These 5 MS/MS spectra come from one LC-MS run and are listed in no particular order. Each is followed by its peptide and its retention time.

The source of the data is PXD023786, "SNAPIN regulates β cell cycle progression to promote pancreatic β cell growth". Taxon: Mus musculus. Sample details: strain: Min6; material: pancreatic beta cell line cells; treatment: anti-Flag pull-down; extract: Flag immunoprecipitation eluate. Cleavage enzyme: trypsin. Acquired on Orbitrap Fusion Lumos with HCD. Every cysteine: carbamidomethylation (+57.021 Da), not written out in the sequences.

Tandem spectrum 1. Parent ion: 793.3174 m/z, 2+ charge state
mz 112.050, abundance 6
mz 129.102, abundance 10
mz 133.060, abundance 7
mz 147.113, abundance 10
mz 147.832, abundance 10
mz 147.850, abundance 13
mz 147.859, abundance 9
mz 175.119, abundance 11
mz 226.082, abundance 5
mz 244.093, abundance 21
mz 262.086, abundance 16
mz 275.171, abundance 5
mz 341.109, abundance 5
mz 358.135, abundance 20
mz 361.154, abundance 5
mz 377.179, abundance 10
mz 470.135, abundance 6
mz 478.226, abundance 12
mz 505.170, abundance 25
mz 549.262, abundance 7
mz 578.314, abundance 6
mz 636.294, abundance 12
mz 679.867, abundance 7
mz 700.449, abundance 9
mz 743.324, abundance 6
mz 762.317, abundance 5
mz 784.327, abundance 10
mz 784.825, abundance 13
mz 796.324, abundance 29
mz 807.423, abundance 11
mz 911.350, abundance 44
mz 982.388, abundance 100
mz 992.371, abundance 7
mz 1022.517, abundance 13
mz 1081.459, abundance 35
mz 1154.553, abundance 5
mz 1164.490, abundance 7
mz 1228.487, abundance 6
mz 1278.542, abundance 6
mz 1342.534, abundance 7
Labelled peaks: y1 = 175.119; y3 = 377.179; y4 = 478.226; y5 = 549.262; y6 = 636.294; y7 = 796.324; y8 = 911.350; y9 = 982.388; y10 = 1081.459; y11 = 1228.487; y12 = 1342.534; b2 = 244.093; b3 = 358.135; b4 = 505.170; y11-CH4SO = 1164.490; y12-CH4SO = 1278.542; b2-H2O = 226.082; b3-NH3 = 341.109; int(NM(ox)) = 262.086; int(NM(ox)V) = 361.154
Interpretation: DQNM(ox)VADCSATSDR
Estimated probability: 0.99
Elution time: 18.6 minutes

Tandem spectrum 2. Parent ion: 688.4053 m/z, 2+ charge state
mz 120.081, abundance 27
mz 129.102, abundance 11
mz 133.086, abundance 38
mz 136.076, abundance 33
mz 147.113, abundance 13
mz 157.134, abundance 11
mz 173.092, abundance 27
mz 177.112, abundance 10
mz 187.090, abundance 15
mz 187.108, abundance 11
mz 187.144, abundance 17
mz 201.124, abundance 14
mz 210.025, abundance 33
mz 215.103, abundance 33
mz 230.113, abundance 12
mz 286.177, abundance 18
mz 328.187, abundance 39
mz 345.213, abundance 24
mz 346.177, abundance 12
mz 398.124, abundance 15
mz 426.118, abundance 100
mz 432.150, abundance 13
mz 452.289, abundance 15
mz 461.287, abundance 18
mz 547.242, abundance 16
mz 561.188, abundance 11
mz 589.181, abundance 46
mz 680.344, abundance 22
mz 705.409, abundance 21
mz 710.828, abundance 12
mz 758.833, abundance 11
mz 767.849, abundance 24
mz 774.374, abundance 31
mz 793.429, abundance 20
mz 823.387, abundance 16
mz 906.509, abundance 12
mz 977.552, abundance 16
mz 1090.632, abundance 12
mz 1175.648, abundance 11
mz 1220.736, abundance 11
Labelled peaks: y1 = 147.113; y3 = 345.213; y6 = 680.344; y7 = 793.429; y8 = 906.509; y9 = 977.552; y10 = 1090.632; b2 = 173.092; b3 = 286.177; y1-H2O = 129.102; y3-NH3 = 328.187; b5-H2O = 452.289; imm F = 120.081
Interpretation: TALLAIIGFMPTK
Estimated probability: 0.99
Elution time: 103.8 minutes

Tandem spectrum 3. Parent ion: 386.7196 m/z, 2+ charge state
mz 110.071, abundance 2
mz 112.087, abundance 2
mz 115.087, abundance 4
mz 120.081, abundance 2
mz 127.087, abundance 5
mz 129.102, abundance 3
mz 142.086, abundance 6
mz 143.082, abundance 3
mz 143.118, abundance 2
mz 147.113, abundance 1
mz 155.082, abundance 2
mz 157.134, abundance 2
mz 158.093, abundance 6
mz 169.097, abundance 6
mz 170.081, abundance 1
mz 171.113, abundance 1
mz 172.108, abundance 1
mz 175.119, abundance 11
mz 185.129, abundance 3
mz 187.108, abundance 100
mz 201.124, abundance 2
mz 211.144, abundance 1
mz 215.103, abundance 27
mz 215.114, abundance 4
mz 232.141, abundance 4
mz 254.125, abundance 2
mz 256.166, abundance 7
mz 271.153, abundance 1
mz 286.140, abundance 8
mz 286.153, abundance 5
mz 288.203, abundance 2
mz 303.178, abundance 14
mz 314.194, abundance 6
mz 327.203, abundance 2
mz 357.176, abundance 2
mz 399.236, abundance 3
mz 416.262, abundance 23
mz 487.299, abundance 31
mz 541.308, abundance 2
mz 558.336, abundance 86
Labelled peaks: y1 = 175.119; y2 = 232.141; y3 = 303.178; y4 = 416.262; y5 = 487.299; y6 = 558.336; b2 = 215.103; b3 = 286.140; b4 = 357.176; y1-NH3 = 158.093; y2-NH3 = 215.114; y3-NH3 = 286.153; y4-NH3 = 399.236; a2 = 187.108; int(AA-CO) = 115.087; int(AA) = 143.082; int(VA-CO) = 143.118; int(AL-CO) = 157.134; int(VA) = 171.113; int(AL) = 185.129; int(AAL) = 256.166; int(AALA) = 327.203; imm R-NH3 = 112.087
Interpretation: DVAALAGR
Estimated probability: 0.99
Elution time: 31.5 minutes

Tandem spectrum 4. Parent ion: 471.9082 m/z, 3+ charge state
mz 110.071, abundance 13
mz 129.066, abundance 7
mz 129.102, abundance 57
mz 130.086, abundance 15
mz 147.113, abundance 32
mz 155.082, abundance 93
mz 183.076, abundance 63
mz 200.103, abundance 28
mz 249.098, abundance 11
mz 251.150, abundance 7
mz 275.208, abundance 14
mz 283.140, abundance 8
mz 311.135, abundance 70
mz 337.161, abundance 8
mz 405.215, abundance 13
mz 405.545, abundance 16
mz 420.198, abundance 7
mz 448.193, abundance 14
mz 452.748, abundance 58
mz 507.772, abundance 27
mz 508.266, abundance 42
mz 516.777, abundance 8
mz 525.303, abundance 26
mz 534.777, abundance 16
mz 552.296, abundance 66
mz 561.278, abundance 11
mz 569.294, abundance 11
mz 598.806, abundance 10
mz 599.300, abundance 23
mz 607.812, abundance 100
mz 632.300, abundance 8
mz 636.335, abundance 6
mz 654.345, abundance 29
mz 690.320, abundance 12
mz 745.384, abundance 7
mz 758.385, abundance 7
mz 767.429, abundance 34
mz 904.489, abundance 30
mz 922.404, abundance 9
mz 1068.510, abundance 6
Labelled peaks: y1 = 147.113; y2 = 275.208; y4 = 525.303; y5 = 654.345; y6 = 767.429; y7 = 904.489; y7++ = 452.748; y8++ = 516.777; y9++ = 552.296; b2 = 183.076; b3 = 311.135; y1-H2O = 129.102; y1-NH3 = 130.086; y5-H2O = 636.335; y8-H2O++ = 507.772; y8-NH3++ = 508.266; y10-NH3++ = 607.812; a2 = 155.082; a3 = 283.140; int(AQ) = 200.103; int(HL) = 251.150; int(AQH) = 337.161; imm H = 110.071
Interpretation: (pyro)-QAQAQHLESYKK
Estimated probability: 0.99
Elution time: 25.4 minutes

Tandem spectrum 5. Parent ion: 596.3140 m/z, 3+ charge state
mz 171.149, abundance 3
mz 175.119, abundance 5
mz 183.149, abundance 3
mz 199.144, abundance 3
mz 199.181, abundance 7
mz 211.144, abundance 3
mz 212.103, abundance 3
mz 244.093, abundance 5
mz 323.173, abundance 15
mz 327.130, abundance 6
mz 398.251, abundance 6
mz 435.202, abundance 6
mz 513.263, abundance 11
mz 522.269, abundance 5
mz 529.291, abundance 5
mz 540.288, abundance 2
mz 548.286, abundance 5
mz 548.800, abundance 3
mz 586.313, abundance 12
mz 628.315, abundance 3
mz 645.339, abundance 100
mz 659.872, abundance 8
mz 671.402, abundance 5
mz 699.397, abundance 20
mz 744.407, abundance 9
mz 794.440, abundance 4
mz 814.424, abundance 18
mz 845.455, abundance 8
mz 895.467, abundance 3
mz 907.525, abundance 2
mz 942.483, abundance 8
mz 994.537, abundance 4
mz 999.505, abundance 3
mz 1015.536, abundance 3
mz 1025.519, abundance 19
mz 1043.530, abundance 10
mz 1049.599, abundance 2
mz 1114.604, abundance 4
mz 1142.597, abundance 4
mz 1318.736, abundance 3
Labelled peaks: y1 = 175.119; y3 = 435.202; y4 = 548.286; y5 = 645.339; y5++ = 323.173; y6 = 744.407; y7 = 845.455; b3 = 398.251; b4 = 529.291; b5 = 586.313; b6 = 699.397; b7 = 814.424; b8 = 942.483; b9 = 1043.530; b9++ = 522.269; b10 = 1142.597; y5-NH3 = 628.315; b9-H2O = 1025.519; b9-H2O++ = 513.263; a6 = 671.402; a9 = 1015.536; a10 = 1114.604; int(PL-CO) = 183.149; int(PL) = 211.144; int(DQ) = 244.093
Interpretation: RIQMGIDQTVPLMER
Estimated probability: 0.99
Elution time: 78.1 minutes